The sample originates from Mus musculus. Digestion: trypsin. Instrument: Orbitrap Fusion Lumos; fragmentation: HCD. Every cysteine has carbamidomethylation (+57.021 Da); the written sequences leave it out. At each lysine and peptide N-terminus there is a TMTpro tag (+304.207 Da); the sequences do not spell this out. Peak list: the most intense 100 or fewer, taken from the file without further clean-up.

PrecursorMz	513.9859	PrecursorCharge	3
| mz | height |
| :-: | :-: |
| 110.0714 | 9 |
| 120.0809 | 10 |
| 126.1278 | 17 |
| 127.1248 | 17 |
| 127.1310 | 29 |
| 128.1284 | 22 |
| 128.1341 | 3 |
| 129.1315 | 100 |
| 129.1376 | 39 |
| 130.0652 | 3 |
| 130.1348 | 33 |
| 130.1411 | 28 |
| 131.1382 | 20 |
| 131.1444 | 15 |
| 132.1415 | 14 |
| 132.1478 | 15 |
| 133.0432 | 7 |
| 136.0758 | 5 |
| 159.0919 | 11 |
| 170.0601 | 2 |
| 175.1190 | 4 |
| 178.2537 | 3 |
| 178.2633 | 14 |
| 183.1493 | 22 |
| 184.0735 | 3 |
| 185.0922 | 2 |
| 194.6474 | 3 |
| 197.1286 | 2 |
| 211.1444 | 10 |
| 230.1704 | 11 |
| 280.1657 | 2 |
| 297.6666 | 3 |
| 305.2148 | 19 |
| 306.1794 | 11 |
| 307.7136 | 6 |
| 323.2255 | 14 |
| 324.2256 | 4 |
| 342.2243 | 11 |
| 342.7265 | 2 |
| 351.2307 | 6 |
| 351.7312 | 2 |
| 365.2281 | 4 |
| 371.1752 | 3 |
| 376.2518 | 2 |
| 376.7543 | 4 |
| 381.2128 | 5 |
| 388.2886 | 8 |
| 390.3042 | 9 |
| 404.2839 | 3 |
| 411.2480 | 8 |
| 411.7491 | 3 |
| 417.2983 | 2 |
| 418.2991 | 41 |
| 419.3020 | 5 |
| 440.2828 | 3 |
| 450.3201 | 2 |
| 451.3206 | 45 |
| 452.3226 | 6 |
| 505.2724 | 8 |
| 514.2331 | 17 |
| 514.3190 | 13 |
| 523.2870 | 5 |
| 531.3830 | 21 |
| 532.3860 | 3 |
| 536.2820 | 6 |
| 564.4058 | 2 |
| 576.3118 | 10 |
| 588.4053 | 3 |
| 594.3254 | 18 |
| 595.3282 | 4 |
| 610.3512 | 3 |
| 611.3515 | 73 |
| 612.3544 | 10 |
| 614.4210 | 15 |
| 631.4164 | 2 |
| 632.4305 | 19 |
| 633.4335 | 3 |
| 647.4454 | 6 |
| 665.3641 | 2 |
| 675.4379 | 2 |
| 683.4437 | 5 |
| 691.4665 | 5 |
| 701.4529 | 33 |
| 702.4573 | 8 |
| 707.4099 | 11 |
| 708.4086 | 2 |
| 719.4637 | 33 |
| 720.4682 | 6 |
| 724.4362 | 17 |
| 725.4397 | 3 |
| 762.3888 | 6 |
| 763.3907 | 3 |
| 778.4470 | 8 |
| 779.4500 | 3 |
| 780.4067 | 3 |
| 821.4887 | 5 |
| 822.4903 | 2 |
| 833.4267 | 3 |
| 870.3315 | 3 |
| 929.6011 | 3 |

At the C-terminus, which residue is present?
That is lysine (K).

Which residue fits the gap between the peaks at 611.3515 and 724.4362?
Spacing 113.0847 -> leucine or isoleucine (L/I), residue mass 113.0841.

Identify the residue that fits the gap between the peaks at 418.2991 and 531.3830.
The interval measures 113.0839 and matches leucine or isoleucine (L/I), residue mass 113.0841.

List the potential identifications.
ILTSPLCK
How sure: 0.99

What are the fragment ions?
m/z 126.1278: tag reporter
m/z 127.1248: tag reporter
m/z 127.1310: tag reporter
m/z 128.1284: tag reporter
m/z 128.1341: tag reporter
m/z 129.1315: tag reporter
m/z 129.1376: tag reporter
m/z 130.1348: tag reporter
m/z 130.1411: tag reporter
m/z 131.1382: tag reporter
m/z 131.1444: tag reporter
m/z 132.1415: tag reporter
m/z 132.1478: tag reporter
m/z 133.0432: imm. C(cam)
m/z 183.1493: internal-PL-CO
m/z 185.0922: internal-SP
m/z 211.1444: internal-PL
m/z 297.6666: y2-NH3++
m/z 305.2148: whole tag
m/z 306.1794: y2++
m/z 371.1752: internal-PLC
m/z 390.3042: a1
m/z 411.2480: y4++
m/z 411.7491: y4++ iso1
m/z 418.2991: b1
m/z 419.3020: b1 iso1
m/z 451.3206: y1
m/z 452.3226: y1 iso1
m/z 531.3830: b2
m/z 532.3860: b2 iso1
m/z 594.3254: y2-NH3
m/z 595.3282: y2-NH3 iso1
m/z 611.3515: y2
m/z 612.3544: y2 iso1
m/z 614.4210: b3-H2O
m/z 632.4305: b3
m/z 633.4335: b3 iso1
m/z 691.4665: a4
m/z 701.4529: b4-H2O
m/z 702.4573: b4-H2O iso1
m/z 707.4099: y3-NH3
m/z 708.4086: y3-NH3 iso1
m/z 719.4637: b4
m/z 720.4682: b4 iso1
m/z 724.4362: y3
m/z 725.4397: y3 iso1
m/z 821.4887: y4
m/z 822.4903: y4 iso1
m/z 929.6011: b6

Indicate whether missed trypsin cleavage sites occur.
Missed cleavages: none.

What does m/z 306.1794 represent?
m/z 306.1794, ion y2++, the last 2 residues (CK), charge 2+.

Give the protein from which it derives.
Uteroglobin (Scgb1a1, Q06318), residues 84 to 91.

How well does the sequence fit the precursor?
Computed m/z 513.9857, giving +0.5 ppm error.